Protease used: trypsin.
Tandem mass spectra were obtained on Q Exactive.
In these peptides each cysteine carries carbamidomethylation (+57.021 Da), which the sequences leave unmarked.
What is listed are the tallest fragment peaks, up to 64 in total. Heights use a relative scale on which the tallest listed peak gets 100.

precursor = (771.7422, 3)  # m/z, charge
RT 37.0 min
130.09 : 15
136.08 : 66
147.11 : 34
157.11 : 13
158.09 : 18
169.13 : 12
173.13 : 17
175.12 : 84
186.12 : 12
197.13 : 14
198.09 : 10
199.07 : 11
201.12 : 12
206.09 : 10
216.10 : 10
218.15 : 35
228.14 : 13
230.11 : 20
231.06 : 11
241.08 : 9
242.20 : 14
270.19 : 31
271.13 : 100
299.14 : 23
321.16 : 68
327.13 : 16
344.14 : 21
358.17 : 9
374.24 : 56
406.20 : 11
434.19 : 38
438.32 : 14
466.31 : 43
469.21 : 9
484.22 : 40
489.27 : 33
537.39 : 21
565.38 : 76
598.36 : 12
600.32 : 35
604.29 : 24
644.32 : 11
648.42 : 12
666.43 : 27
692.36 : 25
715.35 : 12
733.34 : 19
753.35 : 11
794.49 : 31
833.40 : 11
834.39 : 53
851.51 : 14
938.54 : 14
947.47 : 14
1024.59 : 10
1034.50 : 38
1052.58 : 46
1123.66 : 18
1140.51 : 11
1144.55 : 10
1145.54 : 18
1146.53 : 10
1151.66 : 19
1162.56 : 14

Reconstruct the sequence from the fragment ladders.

From precursor m/z 771.7422 and charge 3+, the neutral mass comes to 2312.205 Da.

y series | from C-terminus | start H2O + H+ (19.018):
y1 147.11: +128.09 = K
y2 218.15: +71.04 = A
y? 374.24: +156.09 = a gap that fits R, or G + V (order open)
y? 489.27: +115.03 = D
y? 604.29: +115.02 = D
y? 733.34: +129.05 = maybe E
y? 834.39: +101.05 = T
y? 947.47: +113.08 = L/I
y? 1034.50: +87.03 = S
y? 1162.56: +128.06 = Q
Interval from the last y ion to the full peptide (MH+): 1150.65 = a gap of unknown composition

b ladder (N-terminus first), start = proton (1.007):
b2 270.19: +269.18 = a gap that fits L/I + R (order open)
b4 466.31: +196.12 = a gap that fits P + V (order open)
b5 565.38: +99.07 = V
b6 666.43: +101.05 = T
b7 794.49: +128.06 = Q
b8 851.51: +57.02 = G
b9 938.54: +87.03 = S
b10 1052.58: +114.04 = N
b11 1151.66: +99.08 = V

So far the sequence reads [gap 269.18][gap 196.12]VTQGSNVQSLT[gap 129.05]DD[gap 156.09]AK, with masses in place of the unread parts. Read L as L or I.

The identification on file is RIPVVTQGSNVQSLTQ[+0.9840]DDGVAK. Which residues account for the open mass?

RI weighs 269.185, for the gap of 269.18.
PV weighs 196.121, for the gap of 196.12.
Q[+0.9840] weighs 129.043, for the gap of 129.05.
GV weighs 156.090, for the gap of 156.09.
The peptide's calculated mass is 2312.197 Da.

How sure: 99%
Ions assigned:
* 175.12 = b3-H2O²⁺
* 565.38 = b5
* 374.24 = y4
* 834.39 = y8
* 1052.58 = b10
* 466.31 = b4
* 1034.50 = y10
* 218.15 = y2
* 147.11 = y1
* 489.27 = y5
* 794.49 = b7
* 270.19 = b2
* 666.43 = b6
* 604.29 = y6
* 537.39 = a5
* 230.11 = TQ internal
* 733.34 = y7
* 1151.66 = b11
* 1123.66 = a11
* 1145.54 = y11-NH3
* 130.09 = y1-NH3
* 242.20 = a2
* 851.51 = b8
* 1162.56 = y11
* 947.47 = y9
* 938.54 = b9
* 197.13 = PV internal
* 438.32 = a4
* 228.14 = VQ internal
* 169.13 = PV-CO internal
* 201.12 = y2-NH3
* 648.42 = b6-H2O
* 231.06 = DD internal
* 1024.59 = a10
* 1144.55 = y11-H2O
* 198.09 = QS-H2O internal
* 216.10 = QS internal
* 358.17 = GSNV internal